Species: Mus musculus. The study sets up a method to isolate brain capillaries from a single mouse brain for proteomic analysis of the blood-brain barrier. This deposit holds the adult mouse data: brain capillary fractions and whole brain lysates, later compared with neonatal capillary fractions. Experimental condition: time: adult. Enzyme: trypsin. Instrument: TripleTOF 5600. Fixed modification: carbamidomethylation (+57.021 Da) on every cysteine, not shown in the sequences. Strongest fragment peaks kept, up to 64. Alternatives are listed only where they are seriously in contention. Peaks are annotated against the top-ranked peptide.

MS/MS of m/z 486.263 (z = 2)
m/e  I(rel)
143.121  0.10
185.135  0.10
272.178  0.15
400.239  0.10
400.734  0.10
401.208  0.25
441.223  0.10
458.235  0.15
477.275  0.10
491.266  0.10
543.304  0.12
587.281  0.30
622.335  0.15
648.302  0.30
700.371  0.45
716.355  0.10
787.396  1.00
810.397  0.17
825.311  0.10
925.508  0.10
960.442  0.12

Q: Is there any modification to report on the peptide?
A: No.

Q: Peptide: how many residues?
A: It has 9 residues.

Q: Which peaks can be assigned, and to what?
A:
mz,ion
401.208,y3
458.235,y4
587.281,y5
700.371,y6
787.396,y7

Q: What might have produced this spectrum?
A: AISLEGEPR
Certainty: firm, 99%
Next best: none

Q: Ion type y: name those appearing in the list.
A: y3, y4, y5, y6 and y7.